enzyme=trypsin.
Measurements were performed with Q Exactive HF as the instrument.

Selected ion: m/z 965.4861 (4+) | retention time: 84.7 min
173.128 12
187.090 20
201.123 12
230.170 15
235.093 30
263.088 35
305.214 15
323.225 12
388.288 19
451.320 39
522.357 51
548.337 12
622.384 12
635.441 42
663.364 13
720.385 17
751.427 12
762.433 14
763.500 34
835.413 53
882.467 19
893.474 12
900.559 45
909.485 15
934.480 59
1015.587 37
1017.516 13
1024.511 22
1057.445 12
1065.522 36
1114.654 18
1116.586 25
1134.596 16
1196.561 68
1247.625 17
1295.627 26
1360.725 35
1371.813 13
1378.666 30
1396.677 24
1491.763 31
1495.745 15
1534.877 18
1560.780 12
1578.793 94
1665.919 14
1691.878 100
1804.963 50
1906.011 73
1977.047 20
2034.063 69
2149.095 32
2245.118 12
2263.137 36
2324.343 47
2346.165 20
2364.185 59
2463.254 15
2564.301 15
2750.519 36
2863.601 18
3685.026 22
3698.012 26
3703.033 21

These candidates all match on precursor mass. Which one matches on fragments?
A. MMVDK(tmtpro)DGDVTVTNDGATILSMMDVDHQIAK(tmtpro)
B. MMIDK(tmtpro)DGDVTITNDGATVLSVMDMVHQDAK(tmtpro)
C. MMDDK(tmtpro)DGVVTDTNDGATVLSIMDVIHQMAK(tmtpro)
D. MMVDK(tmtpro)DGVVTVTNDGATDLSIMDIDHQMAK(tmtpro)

Best fit: A

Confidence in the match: almost certain, 99%
Peak annotations:
451.320,y1
522.357,y2
635.441,y3
763.500,y4
900.559,y5
1015.587,y6
1114.654,y7
1360.725,y9
1491.763,y10
1578.793,y11
1691.878,y12
1804.963,y13
1906.011,y14
1977.047,y15
2034.063,y16
2149.095,y17
2263.137,y18
2364.185,y19
2463.254,y20
2564.301,y21
263.088,b2
909.485,b5
1024.511,b6
1196.561,b8
1295.627,b9
1396.677,b10
1495.745,b11
1560.780,y11-H2O
2245.118,y18-H2O
2346.165,y19-H2O
1378.666,b10-H2O
235.093,a2
173.128,VT-CO internal
201.123,VT internal
548.337,DK(tmtpro) internal
663.364,DK(tmtpro)D internal
720.385,DK(tmtpro)DG internal
762.433,VDK(tmtpro)D internal
305.214,whole tag